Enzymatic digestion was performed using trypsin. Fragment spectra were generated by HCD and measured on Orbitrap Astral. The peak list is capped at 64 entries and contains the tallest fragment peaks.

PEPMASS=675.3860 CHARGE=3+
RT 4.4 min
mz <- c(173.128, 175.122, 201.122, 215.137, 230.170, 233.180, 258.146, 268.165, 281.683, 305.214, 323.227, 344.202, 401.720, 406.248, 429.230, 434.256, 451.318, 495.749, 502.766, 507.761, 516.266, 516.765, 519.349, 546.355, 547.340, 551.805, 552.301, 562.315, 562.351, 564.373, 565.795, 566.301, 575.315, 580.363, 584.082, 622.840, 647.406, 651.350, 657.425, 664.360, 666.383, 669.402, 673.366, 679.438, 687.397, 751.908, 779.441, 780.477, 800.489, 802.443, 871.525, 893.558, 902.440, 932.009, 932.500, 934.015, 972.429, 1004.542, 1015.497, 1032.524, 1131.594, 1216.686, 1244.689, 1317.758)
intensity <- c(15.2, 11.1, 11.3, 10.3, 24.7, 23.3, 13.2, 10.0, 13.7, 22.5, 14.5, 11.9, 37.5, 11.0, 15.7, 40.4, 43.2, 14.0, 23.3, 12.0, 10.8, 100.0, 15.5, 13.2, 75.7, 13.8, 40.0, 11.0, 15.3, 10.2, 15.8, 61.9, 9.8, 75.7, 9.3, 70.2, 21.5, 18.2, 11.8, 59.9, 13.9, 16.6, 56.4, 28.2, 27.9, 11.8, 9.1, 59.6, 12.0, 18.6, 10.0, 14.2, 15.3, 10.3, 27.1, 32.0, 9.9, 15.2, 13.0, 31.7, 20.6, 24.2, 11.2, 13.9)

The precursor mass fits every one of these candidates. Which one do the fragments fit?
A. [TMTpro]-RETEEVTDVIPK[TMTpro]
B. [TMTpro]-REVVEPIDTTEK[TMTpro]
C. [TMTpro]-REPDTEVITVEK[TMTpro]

Select C ([TMTpro]-REPDTEVITVEK[TMTpro]). Matching b and y ions: 2 for A, 2 for B and 15 for C.

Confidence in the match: almost certain
Explained peaks: TV-CO internal at 173.128; TV internal at 201.122; IT internal at 215.137; y_2-H2O++ at 281.683; tag ion at 305.214; b_4++ at 401.720; y_1 at 451.318; b_6-H2O++ at 507.761; b_6++ at 516.765; y_2-H2O at 562.351; b_7++ at 566.301; y_2 at 580.363; b_8++ at 622.840; b_9-H2O++ at 664.360; b_3-H2O at 669.402; b_9++ at 673.366; y_3 at 679.438; b_3 at 687.397; y_4 at 780.477; b_4 at 802.443; y_5 at 893.558; b_6-NH3 at 1015.497; b_6 at 1032.524; b_7 at 1131.594; a_8 at 1216.686; b_8 at 1244.689